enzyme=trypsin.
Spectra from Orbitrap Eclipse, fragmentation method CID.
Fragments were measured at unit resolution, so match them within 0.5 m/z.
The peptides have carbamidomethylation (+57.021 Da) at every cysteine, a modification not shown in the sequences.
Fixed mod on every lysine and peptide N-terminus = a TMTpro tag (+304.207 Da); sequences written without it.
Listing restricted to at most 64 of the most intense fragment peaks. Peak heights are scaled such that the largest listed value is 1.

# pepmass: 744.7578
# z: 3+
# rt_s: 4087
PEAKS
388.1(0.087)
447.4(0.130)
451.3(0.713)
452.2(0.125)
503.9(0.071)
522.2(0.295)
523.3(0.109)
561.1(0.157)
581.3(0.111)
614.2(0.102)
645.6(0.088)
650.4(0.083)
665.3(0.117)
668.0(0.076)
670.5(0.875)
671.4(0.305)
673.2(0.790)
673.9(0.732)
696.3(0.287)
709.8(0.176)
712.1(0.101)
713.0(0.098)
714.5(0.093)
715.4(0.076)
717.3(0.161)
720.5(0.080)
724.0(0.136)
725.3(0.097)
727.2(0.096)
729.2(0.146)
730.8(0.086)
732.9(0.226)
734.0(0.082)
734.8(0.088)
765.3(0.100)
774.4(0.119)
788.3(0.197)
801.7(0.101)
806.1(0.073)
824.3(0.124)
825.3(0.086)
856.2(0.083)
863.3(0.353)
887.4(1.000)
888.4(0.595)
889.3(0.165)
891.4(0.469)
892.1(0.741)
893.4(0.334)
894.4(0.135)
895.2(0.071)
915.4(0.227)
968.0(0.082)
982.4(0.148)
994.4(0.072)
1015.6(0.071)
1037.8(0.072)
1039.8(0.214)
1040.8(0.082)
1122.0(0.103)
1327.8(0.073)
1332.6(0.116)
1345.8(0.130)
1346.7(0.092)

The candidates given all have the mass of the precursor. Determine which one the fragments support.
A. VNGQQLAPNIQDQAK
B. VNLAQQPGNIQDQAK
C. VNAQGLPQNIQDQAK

C, peptide VNAQGLPQNIQDQAK. Tally of matched b and y ions: 10 for A, 10 for B and 14 for C.

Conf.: 99%
What each peak is: 887.4: b6, 670.5: b10 2+, 673.2: y9 2+, 451.3: y1, 888.4: b6 M+1, 891.4: b14 2+, 893.4: y5, 522.2: y2, 915.4: y14 2+, 717.3: b4, 561.1: y7 2+, 894.4: y5 M+1, 1345.8: y9, 447.4: y5 2+, 452.2: y1 M+1, 774.4: b5, 523.3: y2 M+1, 614.2: b9 2+, 765.3: y4, 725.3: b11-H2O 2+, 1346.7: y9 M+1, 734.8: b11 2+, 650.4: y3, 503.9: y6 2+